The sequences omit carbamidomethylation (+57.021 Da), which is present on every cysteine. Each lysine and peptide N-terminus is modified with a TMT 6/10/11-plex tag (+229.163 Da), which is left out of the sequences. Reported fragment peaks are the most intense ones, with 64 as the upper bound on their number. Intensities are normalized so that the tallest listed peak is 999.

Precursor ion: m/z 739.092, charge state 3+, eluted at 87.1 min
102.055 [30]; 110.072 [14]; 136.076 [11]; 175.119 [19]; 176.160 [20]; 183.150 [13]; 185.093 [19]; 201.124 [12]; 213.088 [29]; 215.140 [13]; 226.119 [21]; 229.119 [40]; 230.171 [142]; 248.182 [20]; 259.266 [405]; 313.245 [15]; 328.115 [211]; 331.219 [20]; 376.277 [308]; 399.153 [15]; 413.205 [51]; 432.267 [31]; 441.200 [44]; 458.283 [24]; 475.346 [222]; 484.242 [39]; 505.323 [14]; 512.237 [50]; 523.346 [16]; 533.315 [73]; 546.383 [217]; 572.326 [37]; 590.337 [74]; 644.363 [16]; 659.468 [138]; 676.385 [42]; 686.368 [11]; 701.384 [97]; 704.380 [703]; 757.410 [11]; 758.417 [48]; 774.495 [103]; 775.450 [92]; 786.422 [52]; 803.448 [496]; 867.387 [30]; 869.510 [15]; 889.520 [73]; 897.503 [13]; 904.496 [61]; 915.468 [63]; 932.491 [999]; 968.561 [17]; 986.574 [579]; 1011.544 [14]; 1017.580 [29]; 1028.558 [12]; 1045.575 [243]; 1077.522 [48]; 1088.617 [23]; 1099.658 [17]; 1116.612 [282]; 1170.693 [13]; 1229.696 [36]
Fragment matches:
376.277,y1 +K
475.346,y2 +V
546.383,y3 +A
659.468,y4 +L
774.495,y5 +D
889.520,y6 +D
986.574,y7 +P
1099.658,y8 +I
1170.693,y9 +A
331.219,b1 +T
432.267,b2 +T
533.315,b3 +T
590.337,b4 +G
704.380,b5 +N
803.448,b6 +V
932.491,b7 +E
1045.575,b8 +L
1116.612,b9 +A
1229.696,b10 +I
968.561,y7-H2O
572.326,b4-H2O
686.368,b5-H2O
786.422,b6-NH3
915.468,b7-NH3
1028.558,b8-NH3
505.323,a3
676.385,a5
775.450,a6
904.496,a7
1017.580,a8
1088.617,a9
185.093,int PD-CO
201.124,int VE-CO
213.088,int PD
229.119,int VE
328.115,int PDD
441.200,int IPDD
512.237,int PDDLA
102.055,imm. E
230.171,tag ion
Putative peptide: TTTGNVELAIPDDLAVK
Match probability: 0.99
Competing matches: -
Mods: only the fixed ones; Elemental formula: C92[13C]8H169N21[15N]2O32; Intensity explained: 85%; Cleavages seen: 16 of 16; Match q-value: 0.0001; From protein: Uncharacterized protein YvlB (yvlB, O34628); Location: 288-304; Species: Bacillus subtilis; Stretches of unproven order: none
Probably mixed in: IDWGPVNQPISEEAFER [z=3] - y1 175.119, b2 458.283, b3 644.363, b4 701.384, y7 867.387, b6 897.503, b7 1011.544, y9 1077.522

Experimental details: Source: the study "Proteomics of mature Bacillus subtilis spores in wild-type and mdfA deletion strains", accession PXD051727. Source species: Bacillus subtilis PY79. The proteins had been digested by trypsin. Recorded on Orbitrap Fusion.